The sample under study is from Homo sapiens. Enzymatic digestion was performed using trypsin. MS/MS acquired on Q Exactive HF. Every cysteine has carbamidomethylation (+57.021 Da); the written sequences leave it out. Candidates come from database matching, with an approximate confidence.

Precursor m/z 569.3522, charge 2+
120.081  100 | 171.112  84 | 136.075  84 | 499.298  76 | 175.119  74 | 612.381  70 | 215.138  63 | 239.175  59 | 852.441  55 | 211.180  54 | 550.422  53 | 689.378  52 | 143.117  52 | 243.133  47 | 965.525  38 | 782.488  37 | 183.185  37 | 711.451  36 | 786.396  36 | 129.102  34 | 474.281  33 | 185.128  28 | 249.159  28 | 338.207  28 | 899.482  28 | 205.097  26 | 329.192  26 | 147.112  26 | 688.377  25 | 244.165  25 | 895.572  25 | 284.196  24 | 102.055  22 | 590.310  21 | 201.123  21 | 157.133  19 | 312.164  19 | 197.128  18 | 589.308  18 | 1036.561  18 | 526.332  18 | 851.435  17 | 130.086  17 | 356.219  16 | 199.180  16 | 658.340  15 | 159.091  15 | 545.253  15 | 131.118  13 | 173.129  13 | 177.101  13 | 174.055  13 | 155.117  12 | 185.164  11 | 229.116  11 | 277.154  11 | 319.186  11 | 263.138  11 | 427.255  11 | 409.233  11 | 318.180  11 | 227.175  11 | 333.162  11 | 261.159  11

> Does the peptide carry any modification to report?
Negative.

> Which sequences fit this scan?
EILAVLGLPGR
Certainty: 99%
Competing matches: -

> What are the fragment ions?
ion	m/z
a1	102.055
y1	175.119
a2	215.138
b2	243.133
internal-LAV	284.196
y3-NH3	312.164
y3	329.192
b3-H2O	338.207
b3	356.219
b4	427.255
y5	499.298
y6	612.381
y7	711.451
y8	782.488
y9	895.572

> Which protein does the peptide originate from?
Bone morphogenetic protein 8A (BMP8A, Q7Z5Y6), residues 47 to 57 (shared; other genes: 1).

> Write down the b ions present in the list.
b2, b3 and b4.